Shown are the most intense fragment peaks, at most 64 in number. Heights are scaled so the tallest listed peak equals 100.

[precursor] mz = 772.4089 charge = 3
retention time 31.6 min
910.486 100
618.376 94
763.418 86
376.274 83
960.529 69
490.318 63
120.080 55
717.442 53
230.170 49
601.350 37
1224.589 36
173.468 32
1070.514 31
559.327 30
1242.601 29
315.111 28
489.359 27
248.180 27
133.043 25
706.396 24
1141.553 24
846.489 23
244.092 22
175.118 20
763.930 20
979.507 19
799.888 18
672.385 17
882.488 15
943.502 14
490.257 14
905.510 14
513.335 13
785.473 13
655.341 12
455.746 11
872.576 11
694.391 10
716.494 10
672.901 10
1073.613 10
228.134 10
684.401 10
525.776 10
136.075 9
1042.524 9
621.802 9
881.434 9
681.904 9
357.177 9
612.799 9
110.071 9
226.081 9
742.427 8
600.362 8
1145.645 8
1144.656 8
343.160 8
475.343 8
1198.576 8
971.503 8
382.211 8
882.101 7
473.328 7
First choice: [TMT6plex]-LTDFGFC[Carbamidomethyl]ATINEVQNK[TMT6plex] [99%]
Chemical formula: C97[13C]8H165N23[15N]2O31S | Theoretical neutral mass: 2314.2033 Da | Mass error: +0.7 ppm | Cleavages seen: 13 of 15 | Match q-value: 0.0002 | Protein: non-specific serine/threonine protein kinase (CTHT_0044110, G0S907) | Protein's organism: Chaetomium thermophilum | Observed mass: 2314.205 Da | Residues whose order the peaks leave open: L1-D3
Labelled peaks:
376.274,y(1)
490.318,y(2)
618.376,y(3)
717.442,y(4)
846.489,y(5)
960.529,y(6)
1073.613,y(7)
559.327,b(3)
706.396,b(4)
763.418,b(5)
910.486,b(6)
1070.514,b(7)
1141.553,b(8)
1242.601,b(9)
600.362,y(3)-H2O
601.350,y(3)-NH3
943.502,y(6)-NH3
1224.589,b(9)-H2O
882.488,a(6)
1042.524,a(7)
226.081,internal NE-H2O
228.134,internal IN
244.092,internal NE
343.160,internal NEV
357.177,internal INE
120.080,F immonium
133.043,C(cam) immonium
230.170,whole tag

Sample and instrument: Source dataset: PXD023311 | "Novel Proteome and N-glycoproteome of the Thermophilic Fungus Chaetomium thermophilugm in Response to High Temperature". The analysed material came from Thermochaetoides thermophila. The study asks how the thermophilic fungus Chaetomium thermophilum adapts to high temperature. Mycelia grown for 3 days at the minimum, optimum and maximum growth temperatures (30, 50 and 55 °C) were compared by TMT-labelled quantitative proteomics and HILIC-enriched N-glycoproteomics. Recorded for this sample: strain: CGMCC 3.17990; material: mycelium; medium: CCM medium; time: 3 days growth; temperature: 30, 50 and 55 °C mixed in one TMT set; fraction: 10. Enzyme used for proteolysis: trypsin. Instrument = Q Exactive Plus; fragmentation = HCD.